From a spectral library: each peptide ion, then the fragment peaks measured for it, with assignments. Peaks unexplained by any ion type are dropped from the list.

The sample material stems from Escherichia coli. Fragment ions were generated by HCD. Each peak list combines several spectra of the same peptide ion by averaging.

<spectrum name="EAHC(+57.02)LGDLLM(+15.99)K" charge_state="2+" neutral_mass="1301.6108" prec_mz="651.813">
<moz>102.055 110.071 129.102 130.087 147.113 173.092 230.150 276.138 294.149 320.135 338.146 343.234 446.170 456.318 470.182 480.166 498.176 611.262 628.371 741.453 765.298 783.310 868.404 878.389 896.396 901.483</moz>
<abundance>12 100 74 35 55 14 35 12 34 23 38 11 17 9 10 12 16 12 10 8 23 35 9 9 19 15</abundance>
<assignment>"a1" "H immonium" "y1-H2O" "y1-NH3" "y1" "a2" "y2-CH4SO" "y2-H2O" "y2" "b3-H2O" "b3" "y3-CH4SO" "internal-C(+57.02)LGD" "y4-CH4SO" "a4" "b4-H2O" "b4" "b5" "y6-CH4SO" "y7-CH4SO" "b7-H2O" "b7" "a8" "b8-H2O" "b8" "y8-CH4SO"</assignment>
</spectrum>
Chance of being right: 0.99